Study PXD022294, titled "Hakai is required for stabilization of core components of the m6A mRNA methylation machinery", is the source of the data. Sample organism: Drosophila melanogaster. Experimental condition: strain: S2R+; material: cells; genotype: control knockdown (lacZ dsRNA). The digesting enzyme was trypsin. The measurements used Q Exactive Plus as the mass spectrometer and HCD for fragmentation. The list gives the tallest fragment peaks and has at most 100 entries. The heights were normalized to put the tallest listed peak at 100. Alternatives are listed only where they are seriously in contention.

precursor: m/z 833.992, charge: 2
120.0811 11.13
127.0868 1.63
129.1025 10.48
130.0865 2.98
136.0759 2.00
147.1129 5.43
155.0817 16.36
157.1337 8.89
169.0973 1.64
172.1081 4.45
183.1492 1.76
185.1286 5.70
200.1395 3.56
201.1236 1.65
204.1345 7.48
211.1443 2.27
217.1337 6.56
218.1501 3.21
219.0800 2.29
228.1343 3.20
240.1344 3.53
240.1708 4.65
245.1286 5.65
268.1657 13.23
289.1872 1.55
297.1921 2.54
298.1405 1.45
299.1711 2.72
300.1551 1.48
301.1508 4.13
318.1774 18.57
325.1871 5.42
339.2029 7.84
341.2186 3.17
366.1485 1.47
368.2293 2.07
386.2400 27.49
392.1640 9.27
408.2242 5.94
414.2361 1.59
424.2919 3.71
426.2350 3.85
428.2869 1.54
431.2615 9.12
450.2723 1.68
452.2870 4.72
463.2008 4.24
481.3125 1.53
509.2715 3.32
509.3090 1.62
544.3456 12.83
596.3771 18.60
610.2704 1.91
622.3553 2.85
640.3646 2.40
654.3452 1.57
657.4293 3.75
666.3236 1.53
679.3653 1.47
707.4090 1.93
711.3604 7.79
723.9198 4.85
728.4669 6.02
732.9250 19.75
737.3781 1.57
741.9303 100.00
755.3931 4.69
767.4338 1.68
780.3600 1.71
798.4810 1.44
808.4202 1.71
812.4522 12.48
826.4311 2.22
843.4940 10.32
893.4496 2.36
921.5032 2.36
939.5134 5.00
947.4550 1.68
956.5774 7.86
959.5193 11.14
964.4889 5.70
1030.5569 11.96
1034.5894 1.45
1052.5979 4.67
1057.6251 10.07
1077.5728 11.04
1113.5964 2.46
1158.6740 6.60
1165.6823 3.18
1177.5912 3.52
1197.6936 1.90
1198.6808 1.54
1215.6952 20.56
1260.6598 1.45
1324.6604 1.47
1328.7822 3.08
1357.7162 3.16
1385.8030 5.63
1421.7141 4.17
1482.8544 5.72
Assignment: ALPGLGTTIDAILINGK
Certainty: almost certain, 99%
Modified residues: none; Formula: C75H131N19O23; Theoretical neutral mass: 1665.9665 Da; Intensity explained: 59%; Bond coverage: 15 of 16; Stretches of unproven order: A1-L2
Peak annotations:
y1 147.11
y2 204.13
y3 318.18
y4 431.26
y5 544.35
y6 657.43
y7 728.47
y8 843.49
y9 956.58
y10 1057.63
y11 1158.67
y12 1215.70
y13 1328.78
y14 1385.80
y15 1482.85
y15++ 741.93
b2 185.13
b4 339.20
b5 452.29
b6 509.31
b10 939.51
y1-H2O 129.10
y1-NH3 130.09
y3-NH3 301.15
y4-NH3 414.24
y12-H2O 1197.69
y15-H2O++ 732.93
b10-H2O 921.50
a2 157.13
a5 424.29
a6 481.31
PG-CO internal 127.09
PG internal 155.08
LP-CO internal 183.15
IN-CO internal 200.14
LP internal 211.14
IN internal 228.13
LPG internal 268.17
IDA internal 300.16
PGLG internal 325.19
LIN internal 341.22
PGLGT internal 426.24
Further peaks fit a co-eluting peptide: FKNGFANLALPFM(ox)AFSEPLPAAK, charge 3, m/z 833.10; its peaks: y2 218.15, y3 289.19, y4 386.24, y6 596.38, y8 812.45, y9 959.52, y10 1030.56, y11 1177.59, y12 1324.66, y13 1421.71